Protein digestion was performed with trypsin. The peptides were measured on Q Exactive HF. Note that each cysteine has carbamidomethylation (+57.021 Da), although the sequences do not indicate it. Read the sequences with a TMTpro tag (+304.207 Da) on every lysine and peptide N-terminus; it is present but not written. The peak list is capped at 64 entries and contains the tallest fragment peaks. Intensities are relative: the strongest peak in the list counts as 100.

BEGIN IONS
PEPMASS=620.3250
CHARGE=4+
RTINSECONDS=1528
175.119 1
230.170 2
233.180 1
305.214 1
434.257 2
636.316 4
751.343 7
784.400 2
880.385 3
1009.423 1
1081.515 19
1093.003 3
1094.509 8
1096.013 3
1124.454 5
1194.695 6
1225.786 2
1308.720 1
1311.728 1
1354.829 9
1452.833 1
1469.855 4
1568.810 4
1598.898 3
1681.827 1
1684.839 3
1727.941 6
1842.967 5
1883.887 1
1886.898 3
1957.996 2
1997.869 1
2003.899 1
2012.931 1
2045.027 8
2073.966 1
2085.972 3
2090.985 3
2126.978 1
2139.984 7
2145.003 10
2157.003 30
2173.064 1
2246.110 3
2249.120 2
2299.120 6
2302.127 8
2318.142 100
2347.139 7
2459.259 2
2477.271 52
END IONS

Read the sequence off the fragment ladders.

Precursor record: m/z 620.3250 | charge 4+ | neutral mass 2477.271 Da.

Start at 19.018 (water plus a proton) and follow the y series from the C-terminus:
y1 175.119: +156.101 = R
y(n) 1225.786: +1050.667 = an unread stretch
y(n) 1354.829: +129.043 = E
y(n) 1469.855: +115.026 = D
y(n) 1598.898: +129.043 = E
y(n) 1727.941: +129.043 = E
y(n) 1842.967: +115.026 = D
y(n) 1957.996: +115.029 = D
y(n) 2045.027: +87.031 = S
Gap from the last y ion to MH+: 433.25 = E with the terminal +304.21

The b series goes from the N-terminus, and its starting value is a proton (1.007):
b1 434.257: +433.250 = E with the terminal +304.21
b3 636.316: +202.059 = a gap (could be A + M, or D + S, in either order)
b4 751.343: +115.027 = D
b5 880.385: +129.042 = E
b6 1009.423: +129.038 = E
b7 1124.454: +115.031 = D

Result: ESDDEEDE<gap 1050.667>R, incomplete where a mass is shown.

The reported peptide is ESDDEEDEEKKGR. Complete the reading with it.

1050.667 Da is EK[TMTpro]K[TMTpro]G, whose residues add up to 1050.668.
The whole peptide comes to 2477.270 Da, against 2477.271 measured.

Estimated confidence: very high
Annotated peaks:
175.119,y1 +R
1225.786,y5
1354.829,y6 +E
1469.855,y7 +D
1598.898,y8 +E
1727.941,y9 +E
1842.967,y10 +D
1957.996,y11 +D
2045.027,y12 +S
434.257,b1 +E
636.316,b3 +SD
751.343,b4 +D
880.385,b5 +E
1009.423,b6 +E
1124.454,b7 +D
1452.833,y7-NH3
305.214,cleaved tag